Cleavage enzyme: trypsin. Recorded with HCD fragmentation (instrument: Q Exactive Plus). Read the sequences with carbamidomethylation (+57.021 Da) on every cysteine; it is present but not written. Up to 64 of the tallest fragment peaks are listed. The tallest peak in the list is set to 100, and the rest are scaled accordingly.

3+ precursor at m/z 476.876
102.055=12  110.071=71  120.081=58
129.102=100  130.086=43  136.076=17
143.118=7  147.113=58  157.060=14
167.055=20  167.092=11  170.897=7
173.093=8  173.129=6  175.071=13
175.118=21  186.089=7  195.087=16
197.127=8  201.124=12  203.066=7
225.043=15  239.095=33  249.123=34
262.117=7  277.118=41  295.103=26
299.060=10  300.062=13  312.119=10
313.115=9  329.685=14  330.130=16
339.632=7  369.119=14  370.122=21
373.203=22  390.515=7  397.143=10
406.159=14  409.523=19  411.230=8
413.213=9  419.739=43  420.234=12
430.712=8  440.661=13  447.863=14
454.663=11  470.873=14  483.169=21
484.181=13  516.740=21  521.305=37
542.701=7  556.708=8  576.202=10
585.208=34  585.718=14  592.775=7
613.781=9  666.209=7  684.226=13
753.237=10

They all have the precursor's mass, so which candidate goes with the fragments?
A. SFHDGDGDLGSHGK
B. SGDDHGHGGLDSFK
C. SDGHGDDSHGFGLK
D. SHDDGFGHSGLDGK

The answer is C. Count of matched b and y ions: 2 for A, 2 for B, 14 for C and 2 for D.

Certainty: 99%
Ions assigned:
* 147.11 = y1
* 521.31 = y5
* 329.69 = y6(2+)
* 373.20 = y7(2+)
* 430.71 = y8(2+)
* 516.74 = y10(2+)
* 390.52 = y11(3+)
* 613.78 = y12(2+)
* 409.52 = y12(3+)
* 447.86 = y13(3+)
* 203.07 = b2
* 397.14 = b4
* 684.23 = b7
* 454.66 = b9(2+)
* 483.17 = b10(2+)
* 556.71 = b11(2+)
* 585.21 = b12(2+)
* 129.10 = y1-H2O
* 130.09 = y1-NH3
* 666.21 = b7-H2O
* 753.24 = b8-H2O
* 576.20 = b12-H2O(2+)
* 175.07 = a2
* 470.87 = prec-H2O(3+)
* 167.09 = int. GH-CO
* 195.09 = int. GH
* 262.12 = int. GFG
* 110.07 = imm H
* 120.08 = imm F